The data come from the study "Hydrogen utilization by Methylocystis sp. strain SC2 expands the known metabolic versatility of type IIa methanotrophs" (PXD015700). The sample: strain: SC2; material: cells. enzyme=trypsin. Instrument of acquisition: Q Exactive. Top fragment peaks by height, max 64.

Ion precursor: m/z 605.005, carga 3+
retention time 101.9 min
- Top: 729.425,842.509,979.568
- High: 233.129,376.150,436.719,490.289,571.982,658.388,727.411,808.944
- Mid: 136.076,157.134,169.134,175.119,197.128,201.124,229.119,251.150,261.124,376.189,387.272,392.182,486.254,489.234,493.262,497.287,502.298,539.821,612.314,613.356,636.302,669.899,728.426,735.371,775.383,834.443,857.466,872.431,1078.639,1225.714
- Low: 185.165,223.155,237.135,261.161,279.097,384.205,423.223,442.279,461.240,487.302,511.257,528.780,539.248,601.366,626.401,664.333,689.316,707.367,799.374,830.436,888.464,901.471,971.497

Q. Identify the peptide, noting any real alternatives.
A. VPFDIYVHIAGVDIVR
Chance of being right: 99%

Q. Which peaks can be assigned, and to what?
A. immonium Y (136.076), a2 (169.134), y1 (175.119), b2 (197.128), internal DI-CO (201.124), internal HI-CO (223.155), internal DI (229.119), internal VH (237.135), internal HI (251.150), internal FDI (376.189), y3 (387.272), internal DIY (392.182), b8²⁺ (486.254), y9²⁺ (490.289), y4 (502.298), internal FDIY (539.248), y10²⁺ (539.821), y15³⁺ (571.982), y5 (601.366), internal PFDIY (636.302), y6 (658.388), y7 (729.425), b6 (735.371), y14²⁺ (808.944), b7 (834.443), y8 (842.509), y15²⁺ (857.466), b8 (971.497), y9 (979.568), y10 (1078.639)